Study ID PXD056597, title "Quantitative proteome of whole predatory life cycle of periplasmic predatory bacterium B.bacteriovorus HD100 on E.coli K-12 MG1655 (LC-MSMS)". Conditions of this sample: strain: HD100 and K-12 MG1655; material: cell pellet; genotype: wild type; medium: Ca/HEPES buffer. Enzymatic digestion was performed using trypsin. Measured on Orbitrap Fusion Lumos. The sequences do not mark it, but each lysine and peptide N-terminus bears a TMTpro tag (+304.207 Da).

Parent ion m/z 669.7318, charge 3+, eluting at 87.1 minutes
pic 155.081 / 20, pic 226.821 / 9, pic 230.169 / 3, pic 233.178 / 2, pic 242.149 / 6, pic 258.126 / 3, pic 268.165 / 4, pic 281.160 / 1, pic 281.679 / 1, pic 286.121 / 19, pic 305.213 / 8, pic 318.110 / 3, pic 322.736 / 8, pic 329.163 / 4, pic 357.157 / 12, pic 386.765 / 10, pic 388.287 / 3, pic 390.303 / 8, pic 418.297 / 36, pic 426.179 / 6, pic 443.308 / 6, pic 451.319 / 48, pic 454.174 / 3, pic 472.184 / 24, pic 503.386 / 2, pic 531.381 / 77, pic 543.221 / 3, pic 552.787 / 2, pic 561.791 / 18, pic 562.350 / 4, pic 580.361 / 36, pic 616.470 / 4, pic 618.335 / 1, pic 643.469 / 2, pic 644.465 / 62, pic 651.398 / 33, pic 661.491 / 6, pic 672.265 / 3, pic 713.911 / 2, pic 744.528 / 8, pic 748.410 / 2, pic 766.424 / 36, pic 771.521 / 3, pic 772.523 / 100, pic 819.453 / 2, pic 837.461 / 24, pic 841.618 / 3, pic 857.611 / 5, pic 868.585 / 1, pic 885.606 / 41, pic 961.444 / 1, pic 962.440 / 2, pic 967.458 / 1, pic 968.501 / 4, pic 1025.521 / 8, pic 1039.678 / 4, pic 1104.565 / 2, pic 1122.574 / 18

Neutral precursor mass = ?
M = (m/z − 1.00728) × 3 = 2006.174 Da.

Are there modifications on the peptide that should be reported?
Negative.

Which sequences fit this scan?
ILIQLPGMADAEK (prob. 99%)

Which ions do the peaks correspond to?
y1 = 451.32; y2 = 580.36; y3 = 651.40; y4 = 766.42; y5 = 837.46; y6 = 968.50; y7 = 1025.52; y8 = 1122.57; y8++ = 561.79; y9++ = 618.34; b1 = 418.30; b2 = 531.38; b3 = 644.47; b4 = 772.52; b5 = 885.61; b7 = 1039.68; y2-H2O = 562.35; y2-H2O++ = 281.68; y4-H2O = 748.41; y5-H2O = 819.45; y8-H2O = 1104.57; y8-H2O++ = 552.79; b5-NH3 = 868.59; a1 = 390.30; a2 = 503.39; a3 = 616.47; a4 = 744.53; a5 = 857.61; internal PG = 155.08; internal IQ = 242.15; internal LPG = 268.17; internal PGM = 286.12; internal MAD = 318.11; internal PGMA = 357.16; internal PGMAD = 472.18; internal PGMADA = 543.22; cleaved tag = 305.21

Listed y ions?
y1, y2, y3, y4, y5, y6, y7, y8 and y9.

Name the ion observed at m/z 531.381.
Assignment for m/z 531.381: b2, i.e. the first 2 residues (IL), charge 1+.